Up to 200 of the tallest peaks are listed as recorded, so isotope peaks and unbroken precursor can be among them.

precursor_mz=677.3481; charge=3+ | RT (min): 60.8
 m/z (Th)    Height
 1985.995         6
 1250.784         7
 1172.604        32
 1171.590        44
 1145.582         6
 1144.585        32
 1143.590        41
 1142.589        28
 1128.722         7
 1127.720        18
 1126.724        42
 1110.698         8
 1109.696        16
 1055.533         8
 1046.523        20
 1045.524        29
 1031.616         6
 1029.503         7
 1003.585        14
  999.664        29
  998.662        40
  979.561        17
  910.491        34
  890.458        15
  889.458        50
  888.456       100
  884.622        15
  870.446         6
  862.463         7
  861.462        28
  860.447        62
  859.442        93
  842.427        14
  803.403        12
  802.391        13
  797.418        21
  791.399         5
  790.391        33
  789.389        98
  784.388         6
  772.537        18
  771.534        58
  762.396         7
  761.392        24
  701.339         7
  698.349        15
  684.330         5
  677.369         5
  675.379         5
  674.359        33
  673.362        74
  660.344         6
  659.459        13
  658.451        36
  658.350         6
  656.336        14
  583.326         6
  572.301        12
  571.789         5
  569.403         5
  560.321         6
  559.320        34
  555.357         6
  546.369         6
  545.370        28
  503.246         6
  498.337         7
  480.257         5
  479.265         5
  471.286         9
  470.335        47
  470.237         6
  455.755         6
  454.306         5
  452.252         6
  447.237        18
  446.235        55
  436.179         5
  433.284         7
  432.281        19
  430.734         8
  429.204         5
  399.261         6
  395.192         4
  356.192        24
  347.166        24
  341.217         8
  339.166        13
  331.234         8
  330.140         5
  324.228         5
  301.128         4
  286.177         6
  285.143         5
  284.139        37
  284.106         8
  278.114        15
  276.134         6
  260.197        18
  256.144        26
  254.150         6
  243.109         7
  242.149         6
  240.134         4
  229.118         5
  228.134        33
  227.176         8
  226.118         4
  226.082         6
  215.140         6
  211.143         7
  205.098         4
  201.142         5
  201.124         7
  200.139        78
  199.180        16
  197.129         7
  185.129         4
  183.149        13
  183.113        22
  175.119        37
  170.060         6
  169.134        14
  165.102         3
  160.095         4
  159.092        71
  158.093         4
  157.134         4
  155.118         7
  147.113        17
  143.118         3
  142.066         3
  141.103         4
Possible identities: no reliable match
Observed mass: 2029.022 Da

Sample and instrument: Digestion protease: trypsin. Spectra were recorded on Q Exactive HF using HCD fragmentation.